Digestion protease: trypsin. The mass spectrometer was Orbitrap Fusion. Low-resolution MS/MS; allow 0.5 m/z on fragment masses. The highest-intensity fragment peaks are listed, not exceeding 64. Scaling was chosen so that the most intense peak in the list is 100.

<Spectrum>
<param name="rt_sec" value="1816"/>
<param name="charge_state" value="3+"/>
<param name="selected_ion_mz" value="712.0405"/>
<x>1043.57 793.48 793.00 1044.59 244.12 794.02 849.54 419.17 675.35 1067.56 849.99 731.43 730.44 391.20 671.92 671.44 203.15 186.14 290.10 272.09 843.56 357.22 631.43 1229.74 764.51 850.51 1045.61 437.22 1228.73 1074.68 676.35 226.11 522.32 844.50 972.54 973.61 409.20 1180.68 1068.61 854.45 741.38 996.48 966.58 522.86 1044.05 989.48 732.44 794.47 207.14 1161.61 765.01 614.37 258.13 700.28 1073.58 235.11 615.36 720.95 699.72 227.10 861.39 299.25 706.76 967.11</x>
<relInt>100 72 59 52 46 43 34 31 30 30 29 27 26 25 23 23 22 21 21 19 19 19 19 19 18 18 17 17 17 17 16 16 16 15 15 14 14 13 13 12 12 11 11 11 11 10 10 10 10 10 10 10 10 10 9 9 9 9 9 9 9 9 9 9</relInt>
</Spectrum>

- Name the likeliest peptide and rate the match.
  SDSFIGSVIGKPGTLPENSTK
Confidence in the match: very strong, 99%
Close rivals: nothing close

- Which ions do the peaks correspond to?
  * 203.15 = b2
* 272.09 = b3-H2O
* 290.10 = b3
* 409.20 = a4
* 419.17 = b4-H2O
* 437.22 = b4
* 522.32 = y10^2 or a5
* 671.44 = y13^2
* 675.35 = y6
* 720.95 = y14^2
* 730.44 = b15^2
* 764.51 = y15^2
* 793.00 = y16^2
* 843.56 = b17^2
* 849.54 = y17^2
* 966.58 = y19^2
* 1043.57 = y10
* 1073.58 = b11-H2O
* 1228.73 = y12

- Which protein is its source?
  protein-synthesizing GTPase (Nmar_0072, A9A111), residues 315 to 335.